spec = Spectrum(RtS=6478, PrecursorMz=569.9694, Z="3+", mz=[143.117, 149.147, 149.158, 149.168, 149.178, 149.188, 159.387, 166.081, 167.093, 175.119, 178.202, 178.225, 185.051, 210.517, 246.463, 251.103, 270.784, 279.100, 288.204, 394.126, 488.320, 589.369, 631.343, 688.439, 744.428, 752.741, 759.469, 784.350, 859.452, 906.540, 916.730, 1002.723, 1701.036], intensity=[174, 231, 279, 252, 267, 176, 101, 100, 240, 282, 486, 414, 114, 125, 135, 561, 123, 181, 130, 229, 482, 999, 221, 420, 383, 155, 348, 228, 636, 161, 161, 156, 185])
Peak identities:
175.119  y(1)
288.204  y(2)
488.320  y(4)
589.369  y(5)
688.439  y(6)
759.469  y(7)
906.540  y(8)
784.350  b(8)-H2O
Proposed peptide: EPSQGTTTFAVTSILR
P(correct): 0.90
Elemental formula: C74H122N20O26 | Monoisotopic mass: 1706.8839 Da | Error: +1.4 ppm | Cleavages seen: 7 of 15 | Precursor neutral mass: 1706.886 Da

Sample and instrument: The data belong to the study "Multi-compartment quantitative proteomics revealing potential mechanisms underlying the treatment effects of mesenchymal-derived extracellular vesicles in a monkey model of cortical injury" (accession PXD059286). Species sampled: Macaca mulatta. Aged female rhesus monkeys received a cortical injury to the hand area of primary motor cortex and were given intravenous vehicle (PBS) or mesenchymal stromal cell-derived extracellular vesicles; brain tissue, CSF and plasma proteomes were profiled over time. These runs are depleted plasma collected 14 days after injury, before the second infusion, from six monkeys. Experimental condition: material: depleted plasma; health: cortical injury of primary motor cortex; time: 14 days after injury (before second infusion). Digestion enzyme: trypsin. The instrument in this experiment was Orbitrap Fusion Lumos; ions were fragmented by HCD.